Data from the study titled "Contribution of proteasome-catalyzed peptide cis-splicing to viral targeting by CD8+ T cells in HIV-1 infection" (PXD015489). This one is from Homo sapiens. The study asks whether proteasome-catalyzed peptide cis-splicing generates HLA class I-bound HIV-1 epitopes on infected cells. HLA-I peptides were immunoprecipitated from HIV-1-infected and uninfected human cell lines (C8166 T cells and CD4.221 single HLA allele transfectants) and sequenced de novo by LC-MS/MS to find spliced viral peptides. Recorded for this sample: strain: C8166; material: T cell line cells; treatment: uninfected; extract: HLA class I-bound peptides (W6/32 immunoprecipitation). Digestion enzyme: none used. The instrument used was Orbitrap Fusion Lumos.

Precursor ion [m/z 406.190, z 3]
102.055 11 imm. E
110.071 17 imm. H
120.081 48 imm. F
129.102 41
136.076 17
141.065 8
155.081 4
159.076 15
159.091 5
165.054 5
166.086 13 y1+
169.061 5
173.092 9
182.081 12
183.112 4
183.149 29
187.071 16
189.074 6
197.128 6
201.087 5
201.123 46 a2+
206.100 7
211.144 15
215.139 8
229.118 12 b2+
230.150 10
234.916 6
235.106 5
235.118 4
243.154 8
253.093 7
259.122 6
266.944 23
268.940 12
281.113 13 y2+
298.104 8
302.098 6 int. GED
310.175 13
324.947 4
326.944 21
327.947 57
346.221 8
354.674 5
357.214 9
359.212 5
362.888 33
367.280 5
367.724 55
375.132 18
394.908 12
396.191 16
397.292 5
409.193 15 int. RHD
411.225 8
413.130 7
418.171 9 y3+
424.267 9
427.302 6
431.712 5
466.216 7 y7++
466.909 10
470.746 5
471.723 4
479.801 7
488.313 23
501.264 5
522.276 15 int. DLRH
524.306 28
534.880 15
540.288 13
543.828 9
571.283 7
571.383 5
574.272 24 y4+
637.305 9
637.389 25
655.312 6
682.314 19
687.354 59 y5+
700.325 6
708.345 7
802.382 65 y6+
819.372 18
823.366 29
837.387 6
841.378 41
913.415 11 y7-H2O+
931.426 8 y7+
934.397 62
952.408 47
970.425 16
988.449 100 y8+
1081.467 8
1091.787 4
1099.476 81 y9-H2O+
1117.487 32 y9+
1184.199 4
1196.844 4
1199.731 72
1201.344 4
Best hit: VEGEDLRHDF - high
Molecular formula: C52H77N15O19 | Monoisotopic mass: 1215.5520 Da | Explained intensity: 34% | Neutral mass: 1215.548 Da